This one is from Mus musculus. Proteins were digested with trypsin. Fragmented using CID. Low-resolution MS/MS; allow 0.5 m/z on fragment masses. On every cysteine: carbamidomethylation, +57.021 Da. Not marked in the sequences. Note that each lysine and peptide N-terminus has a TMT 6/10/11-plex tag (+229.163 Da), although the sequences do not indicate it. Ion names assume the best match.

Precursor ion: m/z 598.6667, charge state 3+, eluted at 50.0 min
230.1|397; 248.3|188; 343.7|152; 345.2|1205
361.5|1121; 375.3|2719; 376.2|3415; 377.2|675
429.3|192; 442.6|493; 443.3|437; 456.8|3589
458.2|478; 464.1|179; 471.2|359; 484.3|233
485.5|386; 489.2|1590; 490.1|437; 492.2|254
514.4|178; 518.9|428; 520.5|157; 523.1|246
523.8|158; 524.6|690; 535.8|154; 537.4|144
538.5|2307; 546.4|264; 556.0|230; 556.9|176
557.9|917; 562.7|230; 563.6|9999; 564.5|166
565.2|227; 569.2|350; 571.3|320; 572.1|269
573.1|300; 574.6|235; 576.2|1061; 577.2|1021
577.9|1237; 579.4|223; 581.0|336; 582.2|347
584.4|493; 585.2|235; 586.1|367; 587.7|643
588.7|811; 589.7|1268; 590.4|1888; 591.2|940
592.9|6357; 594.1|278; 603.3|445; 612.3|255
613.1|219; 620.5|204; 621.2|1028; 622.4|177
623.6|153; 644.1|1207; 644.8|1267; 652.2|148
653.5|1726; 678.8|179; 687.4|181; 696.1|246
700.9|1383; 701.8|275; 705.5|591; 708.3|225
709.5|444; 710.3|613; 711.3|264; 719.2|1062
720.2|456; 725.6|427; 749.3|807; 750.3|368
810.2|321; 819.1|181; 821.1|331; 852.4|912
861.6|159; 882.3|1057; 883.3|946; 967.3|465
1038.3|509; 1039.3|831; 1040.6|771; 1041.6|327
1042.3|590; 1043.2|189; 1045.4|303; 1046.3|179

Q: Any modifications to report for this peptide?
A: No.

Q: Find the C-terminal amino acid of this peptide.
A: K (lysine).

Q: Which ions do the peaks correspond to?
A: 376.2 y1, 489.2 y2, 590.4 y3, 719.2 y4, 882.3 y5, 1045.4 y6, 345.2 b1, 458.2 b2, 612.3 b4, 749.3 b5, 375.3 b5^2, 456.8 b6^2, 538.5 b7^2, 653.5 b9^2, 644.1 b9-H2O^2, 700.9 b10-H2O^2, 592.9 p-H2O^3, 377.2 y1 isotope, 490.1 y2 isotope, 591.2 y3 isotope, 720.2 y4 isotope, 750.3 b5 isotope, 1046.3 y6 isotope

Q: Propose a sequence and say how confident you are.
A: DLPGHYYETLK
Confidence in the match: 99%